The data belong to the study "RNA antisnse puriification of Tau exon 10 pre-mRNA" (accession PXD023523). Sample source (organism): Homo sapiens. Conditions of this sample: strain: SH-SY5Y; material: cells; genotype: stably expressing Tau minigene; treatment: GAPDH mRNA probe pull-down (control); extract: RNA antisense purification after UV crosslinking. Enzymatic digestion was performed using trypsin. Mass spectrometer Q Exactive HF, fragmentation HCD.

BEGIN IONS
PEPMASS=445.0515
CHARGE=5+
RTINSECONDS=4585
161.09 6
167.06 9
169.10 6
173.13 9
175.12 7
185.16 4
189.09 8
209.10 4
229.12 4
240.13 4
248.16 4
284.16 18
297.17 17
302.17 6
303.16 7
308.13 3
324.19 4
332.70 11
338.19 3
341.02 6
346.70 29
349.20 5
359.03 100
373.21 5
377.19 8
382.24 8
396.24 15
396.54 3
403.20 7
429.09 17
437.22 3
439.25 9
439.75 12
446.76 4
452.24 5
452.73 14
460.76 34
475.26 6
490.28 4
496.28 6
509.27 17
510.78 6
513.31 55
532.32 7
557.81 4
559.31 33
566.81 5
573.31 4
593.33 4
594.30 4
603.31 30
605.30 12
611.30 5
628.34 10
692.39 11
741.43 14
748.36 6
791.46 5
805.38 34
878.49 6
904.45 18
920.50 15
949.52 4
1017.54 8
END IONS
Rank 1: RHQK[Carbamyl]VVEIAPAAHLDPQLR [fair]; or [Carbamyl]-RHQKVVEIAPAAHLDPQLR [speculative]
The peaks do not settle the modification site.
Source protein: Pyruvate carboxylase, mitochondrial (PC, P11498)
Observed mass: 2220.221 Da
What each peak is for the first candidate: y1 +R (175.12), y4 +PQL (513.31), y5 +D (628.34), y6 +L (741.43), y7 +H (878.49), y7 2+ (439.75), y8 +A (949.52), y8 2+ (475.26), y9 2+ +A (510.78), y10 2+ +P (559.31), y10 3+ (373.21), b4 (593.33), b4 2+ (297.17), b5 +V (692.39), b5 2+ (346.70), b6 +V (791.46), b6 2+ (396.24), b7 +E (920.50), b7 2+ (460.76), b5-NH3 2+ (338.19), b7-NH3 2+ (452.24), int. AP (169.10), int. AH (209.10), int. VE (229.12), int. APA (240.13), int. PAAH (377.19), int. AHLD (437.22), int. PAAHL (490.28), int. PAAHLD (605.30)